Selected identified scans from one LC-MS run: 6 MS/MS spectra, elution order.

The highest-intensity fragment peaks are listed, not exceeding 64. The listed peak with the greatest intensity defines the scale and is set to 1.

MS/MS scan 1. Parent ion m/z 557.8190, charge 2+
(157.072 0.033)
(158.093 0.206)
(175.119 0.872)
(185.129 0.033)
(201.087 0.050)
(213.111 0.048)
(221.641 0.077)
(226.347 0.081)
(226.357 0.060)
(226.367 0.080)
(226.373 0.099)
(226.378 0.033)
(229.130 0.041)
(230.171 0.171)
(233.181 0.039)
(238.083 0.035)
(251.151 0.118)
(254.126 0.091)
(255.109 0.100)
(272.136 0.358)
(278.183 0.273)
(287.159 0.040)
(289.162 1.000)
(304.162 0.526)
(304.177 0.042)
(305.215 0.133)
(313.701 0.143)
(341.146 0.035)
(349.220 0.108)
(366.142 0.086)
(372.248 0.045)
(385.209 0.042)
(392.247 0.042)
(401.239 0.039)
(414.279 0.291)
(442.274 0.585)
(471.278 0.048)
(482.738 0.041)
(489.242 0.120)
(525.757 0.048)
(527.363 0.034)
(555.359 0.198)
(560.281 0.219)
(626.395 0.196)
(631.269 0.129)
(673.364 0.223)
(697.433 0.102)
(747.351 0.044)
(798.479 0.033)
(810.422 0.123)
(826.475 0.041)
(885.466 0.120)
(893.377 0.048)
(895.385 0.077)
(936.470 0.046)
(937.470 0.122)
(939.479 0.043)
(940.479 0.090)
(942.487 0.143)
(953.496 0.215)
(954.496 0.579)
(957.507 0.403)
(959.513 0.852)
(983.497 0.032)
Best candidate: [TMTpro]-HLAAENR - 85%
Modified residues: a TMTpro tag on the N-terminus | Monoisotopic mass: 1113.6215 Da | Backbone bonds with an ion: 6 of 6 | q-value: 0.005 | Order not shown by the fragments: none
Peak assignments:
158.093 y1-NH3
175.119 y1
185.129 internal LA
201.087 internal AE
272.136 y2-NH3
289.162 y2
305.215 intact tag
349.220 b4++
385.209 internal LAAE
414.279 a1
442.274 b1
489.242 y4
527.363 a2
555.359 b2
560.281 y5
626.395 b3
673.364 y6
697.433 b4
798.479 a5
826.475 b5

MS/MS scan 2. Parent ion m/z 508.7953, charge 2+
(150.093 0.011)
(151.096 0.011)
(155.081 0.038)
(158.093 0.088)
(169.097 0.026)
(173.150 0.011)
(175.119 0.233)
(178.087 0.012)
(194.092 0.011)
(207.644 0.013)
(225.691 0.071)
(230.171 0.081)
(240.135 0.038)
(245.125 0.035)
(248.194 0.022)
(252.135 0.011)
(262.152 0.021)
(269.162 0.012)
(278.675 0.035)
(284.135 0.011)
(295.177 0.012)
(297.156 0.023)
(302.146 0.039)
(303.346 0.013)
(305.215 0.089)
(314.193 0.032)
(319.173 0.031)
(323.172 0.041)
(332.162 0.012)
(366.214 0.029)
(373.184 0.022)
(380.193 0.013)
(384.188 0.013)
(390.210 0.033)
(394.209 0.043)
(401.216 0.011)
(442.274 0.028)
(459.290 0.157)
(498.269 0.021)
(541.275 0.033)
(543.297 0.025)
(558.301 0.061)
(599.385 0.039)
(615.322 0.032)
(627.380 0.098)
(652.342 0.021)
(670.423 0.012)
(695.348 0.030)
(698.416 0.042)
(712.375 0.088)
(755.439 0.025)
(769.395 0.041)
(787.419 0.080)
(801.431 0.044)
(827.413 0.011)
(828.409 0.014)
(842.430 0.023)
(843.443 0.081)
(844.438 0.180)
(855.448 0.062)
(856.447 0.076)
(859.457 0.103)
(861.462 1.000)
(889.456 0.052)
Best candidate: [TMTpro]-PGPAAGSR - 90%
Modified residues: a TMTpro tag on the N-terminus | Monoisotopic mass: 1015.5735 Da | Backbone bonds with an ion: 6 of 7 | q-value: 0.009 | Order not shown by the fragments: P3-A4
Peak assignments:
158.093 y1-NH3
175.119 y1
240.135 internal PAA
245.125 y2-NH3
262.152 y2
297.156 internal GPAA
302.146 y3-NH3
305.215 intact tag
319.173 y3
373.184 y4-NH3
384.188 internal PAAGS
390.210 y4
459.290 b2
541.275 y6-NH3
558.301 y6
599.385 a4
615.322 y7
627.380 b4
670.423 a5
698.416 b5
755.439 b6

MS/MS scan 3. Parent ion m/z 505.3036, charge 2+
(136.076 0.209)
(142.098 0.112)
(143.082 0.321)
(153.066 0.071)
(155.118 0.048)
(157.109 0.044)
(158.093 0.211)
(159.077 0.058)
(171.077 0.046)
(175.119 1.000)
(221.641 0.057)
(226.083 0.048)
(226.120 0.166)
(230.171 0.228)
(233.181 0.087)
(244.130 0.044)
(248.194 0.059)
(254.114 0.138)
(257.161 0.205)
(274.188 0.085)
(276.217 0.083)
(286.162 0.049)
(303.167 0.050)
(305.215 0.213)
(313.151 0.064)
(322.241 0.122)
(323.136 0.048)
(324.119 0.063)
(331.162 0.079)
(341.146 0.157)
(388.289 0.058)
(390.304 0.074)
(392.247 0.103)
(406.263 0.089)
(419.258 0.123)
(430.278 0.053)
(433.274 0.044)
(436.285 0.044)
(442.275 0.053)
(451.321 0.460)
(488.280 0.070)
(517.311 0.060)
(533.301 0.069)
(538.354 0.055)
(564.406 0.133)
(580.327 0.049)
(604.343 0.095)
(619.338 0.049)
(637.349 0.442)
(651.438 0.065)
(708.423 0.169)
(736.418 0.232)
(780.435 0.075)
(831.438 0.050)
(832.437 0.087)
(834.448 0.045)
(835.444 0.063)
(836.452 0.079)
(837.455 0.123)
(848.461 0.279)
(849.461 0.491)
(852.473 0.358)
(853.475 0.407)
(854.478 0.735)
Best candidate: [TMTpro]-TSSGVVR - 90%
Modified residues: a TMTpro tag on the N-terminus | Monoisotopic mass: 1008.5888 Da | Backbone bonds with an ion: 6 of 6 | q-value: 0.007 | Order not shown by the fragments: none
Peak assignments:
157.109 y1-H2O
158.093 y1-NH3
175.119 y1
226.120 internal SGV-H2O
244.130 internal SGV
257.161 y2-NH3
274.188 y2
305.215 intact tag
331.162 internal SSGV
406.263 b1
430.278 y4
517.311 y5
580.327 b3
604.343 y6
619.338 b4-H2O
637.349 b4
708.423 a5
736.418 b5

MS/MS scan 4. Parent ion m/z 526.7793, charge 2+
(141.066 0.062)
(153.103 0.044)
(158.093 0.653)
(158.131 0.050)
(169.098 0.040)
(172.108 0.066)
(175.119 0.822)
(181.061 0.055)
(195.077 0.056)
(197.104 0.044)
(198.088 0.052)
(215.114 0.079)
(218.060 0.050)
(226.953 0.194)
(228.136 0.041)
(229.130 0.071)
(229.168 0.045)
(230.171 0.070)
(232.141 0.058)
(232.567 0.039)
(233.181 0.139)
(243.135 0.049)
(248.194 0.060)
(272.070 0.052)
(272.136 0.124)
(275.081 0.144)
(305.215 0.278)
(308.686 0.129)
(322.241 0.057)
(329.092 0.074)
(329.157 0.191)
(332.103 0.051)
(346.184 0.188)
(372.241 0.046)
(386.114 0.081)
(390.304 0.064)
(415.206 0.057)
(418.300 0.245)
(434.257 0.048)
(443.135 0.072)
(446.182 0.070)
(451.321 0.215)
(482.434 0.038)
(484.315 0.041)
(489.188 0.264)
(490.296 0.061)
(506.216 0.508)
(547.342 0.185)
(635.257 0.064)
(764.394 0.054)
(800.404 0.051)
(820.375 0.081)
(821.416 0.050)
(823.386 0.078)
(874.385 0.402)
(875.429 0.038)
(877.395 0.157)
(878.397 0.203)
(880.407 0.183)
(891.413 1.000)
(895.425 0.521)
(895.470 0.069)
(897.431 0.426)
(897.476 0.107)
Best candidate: [TMTpro]-LEC[Carbamidomethyl]GGGR - 85%
Modified residues: a TMTpro tag on the N-terminus and carbamidomethylation on C3 | Monoisotopic mass: 1051.5405 Da | Backbone bonds with an ion: 6 of 6 | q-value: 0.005 | Order not shown by the fragments: none
Peak assignments:
158.093 y1-NH3
175.119 y1
215.114 y2-NH3
232.141 y2
272.136 y3-NH3
275.081 internal C[Carbamidomethyl]GG
305.215 intact tag
329.157 y4-NH3
332.103 internal C[Carbamidomethyl]GGG
346.184 y4
390.304 a1
418.300 b1
489.188 y5-NH3
506.216 y5
547.342 b2
635.257 y6
764.394 b4
821.416 b5

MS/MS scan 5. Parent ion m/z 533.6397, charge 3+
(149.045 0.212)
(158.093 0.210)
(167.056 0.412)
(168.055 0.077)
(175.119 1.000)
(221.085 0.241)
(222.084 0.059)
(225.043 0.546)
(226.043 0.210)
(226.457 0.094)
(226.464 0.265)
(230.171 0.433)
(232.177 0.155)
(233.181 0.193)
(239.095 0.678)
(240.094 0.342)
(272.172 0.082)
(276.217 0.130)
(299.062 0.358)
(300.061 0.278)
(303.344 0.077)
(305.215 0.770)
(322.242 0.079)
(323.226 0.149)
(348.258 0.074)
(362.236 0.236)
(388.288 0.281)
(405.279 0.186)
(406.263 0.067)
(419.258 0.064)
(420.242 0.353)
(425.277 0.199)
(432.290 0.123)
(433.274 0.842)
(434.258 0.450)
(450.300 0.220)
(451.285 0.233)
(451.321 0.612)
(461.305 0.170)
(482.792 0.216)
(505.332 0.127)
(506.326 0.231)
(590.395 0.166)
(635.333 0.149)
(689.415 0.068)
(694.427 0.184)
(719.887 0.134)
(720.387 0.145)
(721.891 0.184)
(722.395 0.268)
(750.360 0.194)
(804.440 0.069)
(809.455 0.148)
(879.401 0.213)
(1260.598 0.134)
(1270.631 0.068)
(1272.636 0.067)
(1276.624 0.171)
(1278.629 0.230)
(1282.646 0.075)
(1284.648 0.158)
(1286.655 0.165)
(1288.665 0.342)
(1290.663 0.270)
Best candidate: [TMTpro]-GASDDEIK[TMTpro]R - 85%
Modified residues: a TMTpro tag on the N-terminus and a TMTpro tag on K8 | Monoisotopic mass: 1597.8921 Da | Backbone bonds with an ion: 6 of 8 | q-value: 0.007 | Order not shown by the fragments: S3-D4, I7-K8
Peak assignments:
158.093 y1-NH3
175.119 y1
305.215 intact tag
362.236 b1
405.279 a2
425.277 y4++
433.274 b2
482.792 y5++
590.395 y2-NH3
635.333 b4
750.360 b5
879.401 b6

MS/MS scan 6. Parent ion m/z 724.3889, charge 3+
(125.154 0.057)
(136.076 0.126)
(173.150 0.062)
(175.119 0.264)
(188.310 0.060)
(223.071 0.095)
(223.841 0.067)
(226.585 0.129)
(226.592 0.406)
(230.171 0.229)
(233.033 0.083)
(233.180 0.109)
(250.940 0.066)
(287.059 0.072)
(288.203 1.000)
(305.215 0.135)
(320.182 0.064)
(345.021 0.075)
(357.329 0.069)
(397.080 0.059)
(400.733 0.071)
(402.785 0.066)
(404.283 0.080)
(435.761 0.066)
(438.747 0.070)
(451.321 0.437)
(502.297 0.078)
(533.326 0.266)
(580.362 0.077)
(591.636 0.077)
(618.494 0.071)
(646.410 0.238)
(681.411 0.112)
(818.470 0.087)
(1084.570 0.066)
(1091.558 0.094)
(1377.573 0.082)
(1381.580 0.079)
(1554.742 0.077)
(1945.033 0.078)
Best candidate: [TMTpro]-VEINDSEVYHTEK[TMTpro] - 98%
Modified residues: a TMTpro tag on the N-terminus and a TMTpro tag on K13 | Monoisotopic mass: 2170.1403 Da | Backbone bonds with an ion: 8 of 12 | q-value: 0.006 | Order not shown by the fragments: N4-E7, V8-Y9
Peak assignments:
136.076 immonium Y
305.215 intact tag
400.733 y4-H2O++
404.283 b1
451.321 y1
533.326 b2
580.362 y2
646.410 b3
681.411 y3
818.470 y4
1091.558 b7

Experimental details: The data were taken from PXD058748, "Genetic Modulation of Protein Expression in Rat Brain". The sample under study is from Rattus norvegicus. Sample details: material: whole brain. For digestion, trypsin was used. Spectra were acquired by HCD fragmentation; the instrument was Orbitrap Fusion.